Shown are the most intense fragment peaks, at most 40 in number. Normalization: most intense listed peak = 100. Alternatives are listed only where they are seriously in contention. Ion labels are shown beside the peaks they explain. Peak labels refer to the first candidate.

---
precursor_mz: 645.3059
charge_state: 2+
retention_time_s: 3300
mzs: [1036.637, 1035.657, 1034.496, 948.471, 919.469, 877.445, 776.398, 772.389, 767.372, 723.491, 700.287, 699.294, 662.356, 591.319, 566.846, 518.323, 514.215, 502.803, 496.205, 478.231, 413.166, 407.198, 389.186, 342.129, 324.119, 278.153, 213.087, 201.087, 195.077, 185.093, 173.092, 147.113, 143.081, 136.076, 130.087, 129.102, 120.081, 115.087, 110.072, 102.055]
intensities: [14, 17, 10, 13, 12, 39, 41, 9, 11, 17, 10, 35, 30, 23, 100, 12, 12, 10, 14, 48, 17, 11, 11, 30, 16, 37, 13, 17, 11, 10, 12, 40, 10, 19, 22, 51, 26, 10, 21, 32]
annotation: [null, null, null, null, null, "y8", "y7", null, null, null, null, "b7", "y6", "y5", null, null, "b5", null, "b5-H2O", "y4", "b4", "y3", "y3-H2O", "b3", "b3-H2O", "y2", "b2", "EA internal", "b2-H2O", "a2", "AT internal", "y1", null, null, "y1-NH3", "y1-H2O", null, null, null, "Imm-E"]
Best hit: (pyro)-QTEATNAIAEMK, probability 99%
Formula: C53H88N14O21S
Calculated monoisotopic mass: 1288.5969 Da
Share of listed intensity explained: 64%
Bond coverage: 10 of 11
Observed mass: 1288.597 Da
Order taken from the database: Q1-T2

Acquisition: This one is from Homo sapiens. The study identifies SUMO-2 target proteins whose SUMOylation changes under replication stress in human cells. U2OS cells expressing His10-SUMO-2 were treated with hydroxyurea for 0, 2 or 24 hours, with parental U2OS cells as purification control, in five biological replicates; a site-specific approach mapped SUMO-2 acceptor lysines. Conditions of this sample: strain: U2OS; treatment: hydroxyurea; time: 24 h; extract: His10-SUMO-2 conjugate purification (denaturing). Protease: trypsin. The peptide ions were fragmented by HCD.